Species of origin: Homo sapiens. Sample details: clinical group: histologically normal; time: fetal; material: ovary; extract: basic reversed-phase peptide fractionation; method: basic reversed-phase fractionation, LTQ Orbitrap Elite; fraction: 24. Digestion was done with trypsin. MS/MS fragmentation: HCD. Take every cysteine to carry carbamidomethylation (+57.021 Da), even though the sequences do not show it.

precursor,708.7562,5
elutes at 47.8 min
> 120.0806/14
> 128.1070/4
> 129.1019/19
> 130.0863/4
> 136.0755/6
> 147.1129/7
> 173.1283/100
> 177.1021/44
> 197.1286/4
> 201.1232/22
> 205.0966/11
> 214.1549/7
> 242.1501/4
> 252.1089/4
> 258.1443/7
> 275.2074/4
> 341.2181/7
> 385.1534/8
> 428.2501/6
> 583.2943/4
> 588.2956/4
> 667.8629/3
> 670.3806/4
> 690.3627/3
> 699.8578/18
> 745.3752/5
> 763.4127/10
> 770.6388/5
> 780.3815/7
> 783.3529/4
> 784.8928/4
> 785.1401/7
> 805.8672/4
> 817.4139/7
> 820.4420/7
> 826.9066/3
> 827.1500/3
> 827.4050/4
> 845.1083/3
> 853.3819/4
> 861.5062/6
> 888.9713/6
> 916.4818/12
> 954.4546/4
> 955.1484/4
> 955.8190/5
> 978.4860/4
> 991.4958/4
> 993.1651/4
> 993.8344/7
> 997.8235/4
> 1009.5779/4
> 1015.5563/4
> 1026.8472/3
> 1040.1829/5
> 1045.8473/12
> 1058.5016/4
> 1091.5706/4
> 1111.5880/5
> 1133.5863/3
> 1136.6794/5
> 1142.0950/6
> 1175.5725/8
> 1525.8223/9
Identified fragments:
mz,ion
147.1129,y1 +K
275.2074,y2 +K
861.5062,y7
1136.6794,y9 +KF
1525.8223,y12 +PYE
763.4127,y12^2
820.4420,y13^2 +N
888.9713,y14^2 +H
1091.5706,y17^2 +YLE
1142.0950,y18^2 +T
845.1083,y20^3 +HI
955.1484,y23^3 +NSE
993.1651,y24^3 +N
1026.8472,y25^3 +T
1045.8473,y26^3 +G
201.1232,b2 +TV
258.1443,b3 +G
129.1019,y1-H2O
130.0863,y1-NH3
1133.5863,y18-NH3^2
173.1283,a2
177.1021,internal GF-CO
205.0966,internal GF
252.1089,internal HN
120.0806,immonium F
136.0755,immonium Y
Likeliest peptide: TVGFGTNNSEHITYLEHNPYEKFSKEELKK
Match probability: 99%
Formula: C159H239N41O51
Monoisotopic mass: 3538.7369 Da
Precursor error: +2.2 ppm
From protein: Cell division cycle 5-like protein (CDC5L, Q99459)
Location: 602-631
Taxon: Homo sapiens